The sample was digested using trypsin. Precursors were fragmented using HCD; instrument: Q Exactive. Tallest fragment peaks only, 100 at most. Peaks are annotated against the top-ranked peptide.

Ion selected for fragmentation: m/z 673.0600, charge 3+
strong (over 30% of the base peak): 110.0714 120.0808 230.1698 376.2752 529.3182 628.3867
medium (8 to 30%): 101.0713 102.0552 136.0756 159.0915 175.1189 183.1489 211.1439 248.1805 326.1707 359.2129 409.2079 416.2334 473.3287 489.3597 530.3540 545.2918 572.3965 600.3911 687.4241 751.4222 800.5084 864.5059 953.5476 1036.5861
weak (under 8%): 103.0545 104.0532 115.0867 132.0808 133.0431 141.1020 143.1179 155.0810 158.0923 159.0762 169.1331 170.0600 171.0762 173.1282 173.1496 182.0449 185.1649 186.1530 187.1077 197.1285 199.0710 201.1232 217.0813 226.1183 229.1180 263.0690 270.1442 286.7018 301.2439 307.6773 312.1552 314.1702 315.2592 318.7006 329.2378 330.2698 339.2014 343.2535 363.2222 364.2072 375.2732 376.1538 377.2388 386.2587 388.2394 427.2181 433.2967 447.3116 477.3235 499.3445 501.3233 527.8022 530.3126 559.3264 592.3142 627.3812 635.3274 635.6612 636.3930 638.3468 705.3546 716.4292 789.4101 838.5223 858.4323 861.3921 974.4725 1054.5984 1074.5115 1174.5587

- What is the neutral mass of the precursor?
  The m/z less the proton mass (1.00728), all multiplied by 3, is 2016.158 Da.

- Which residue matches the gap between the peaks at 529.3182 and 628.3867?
  Gap: 99.0685 | Match: valine (V) | Residue mass: 99.0684

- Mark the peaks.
  y1 at 376.2752; y2 at 489.3597; y3 at 636.3930; y3++ at 318.7006; y4 at 751.4222; y5 at 864.5059; b2 at 416.2334; b3 at 529.3182; b4 at 628.3867; b6 at 838.5223; b7 at 953.5476; b8 at 1054.5984; y3-CH4SO at 572.3965; y3-CH4SO++ at 286.7018; y4-CH4SO at 687.4241; y5-CH4SO at 800.5084; b8-H2O at 1036.5861; a2 at 388.2394; a3 at 501.3233; a4 at 600.3911; PLD internal at 326.1707; LDM(ox) internal at 376.1538; PLDT internal at 427.2181; immonium E at 102.0552; immonium M at 104.0532; intact tag at 230.1698

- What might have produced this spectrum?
  (tmt)-GELVPLDTVLDM(ox)IK(tmt)
Confidence: very high, 99%

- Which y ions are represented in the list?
  y1, y2, y3, y4 and y5.